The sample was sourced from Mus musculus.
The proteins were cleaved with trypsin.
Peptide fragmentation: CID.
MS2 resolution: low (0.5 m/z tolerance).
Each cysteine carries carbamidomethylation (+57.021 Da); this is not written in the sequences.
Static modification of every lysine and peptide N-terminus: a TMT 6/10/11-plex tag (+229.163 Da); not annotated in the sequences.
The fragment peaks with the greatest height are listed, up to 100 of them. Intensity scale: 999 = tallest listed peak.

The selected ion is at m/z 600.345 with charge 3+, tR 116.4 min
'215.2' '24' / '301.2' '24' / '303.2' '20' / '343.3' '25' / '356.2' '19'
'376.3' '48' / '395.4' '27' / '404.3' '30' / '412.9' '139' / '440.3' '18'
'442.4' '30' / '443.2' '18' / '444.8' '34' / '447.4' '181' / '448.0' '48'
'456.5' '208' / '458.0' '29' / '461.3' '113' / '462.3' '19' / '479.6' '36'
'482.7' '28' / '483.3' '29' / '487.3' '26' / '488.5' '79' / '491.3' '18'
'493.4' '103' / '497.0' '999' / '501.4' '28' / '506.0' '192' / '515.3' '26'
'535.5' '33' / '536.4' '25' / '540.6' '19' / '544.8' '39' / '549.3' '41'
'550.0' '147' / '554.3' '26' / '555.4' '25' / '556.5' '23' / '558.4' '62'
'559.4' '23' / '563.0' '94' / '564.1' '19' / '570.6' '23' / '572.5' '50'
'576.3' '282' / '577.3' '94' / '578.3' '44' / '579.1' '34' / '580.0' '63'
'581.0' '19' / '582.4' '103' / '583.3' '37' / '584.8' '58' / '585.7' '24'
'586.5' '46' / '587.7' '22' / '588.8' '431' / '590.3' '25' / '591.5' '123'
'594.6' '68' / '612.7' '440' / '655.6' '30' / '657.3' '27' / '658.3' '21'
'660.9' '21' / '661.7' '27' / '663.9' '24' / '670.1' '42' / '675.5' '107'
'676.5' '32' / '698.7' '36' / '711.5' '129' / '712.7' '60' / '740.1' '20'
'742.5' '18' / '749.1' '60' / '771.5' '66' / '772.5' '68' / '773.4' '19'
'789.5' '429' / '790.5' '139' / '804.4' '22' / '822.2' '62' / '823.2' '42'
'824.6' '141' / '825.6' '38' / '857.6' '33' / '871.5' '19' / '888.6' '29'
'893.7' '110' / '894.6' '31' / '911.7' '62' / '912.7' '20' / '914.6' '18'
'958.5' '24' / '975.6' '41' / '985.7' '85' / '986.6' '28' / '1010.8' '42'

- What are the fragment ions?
  303.2 y2 +QR; 404.3 y3 +T; 461.3 y4 +G; 576.3 y5 +D; 675.5 y6 +V; 789.5 y7 +N; 888.6 y8 +V; 444.8 y8++; 975.6 y9 +S; 544.8 y10++ +L; 343.3 b1 +L; 501.4 b3 +AS; 711.5 b5 +PL; 824.6 b6 +L; 412.9 b6++; 911.7 b7 +S; 456.5 b7++; 1010.8 b8 +V; 506.0 b8++; 563.0 b9++ +N; 612.7 b10++ +V; 893.7 b7-H2O; 447.4 b7-H2O++; 497.0 b8-H2O++; 462.3 y4 M+1; 577.3 y5 M+1; 676.5 y6 M+1; 712.7 b5 M+1; 790.5 y7 M+1; 825.6 b6 M+1; 894.6 b7-H2O M+1; 912.7 b7 M+1

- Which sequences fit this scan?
  1. LASPLLSVNVDGTQR	0.99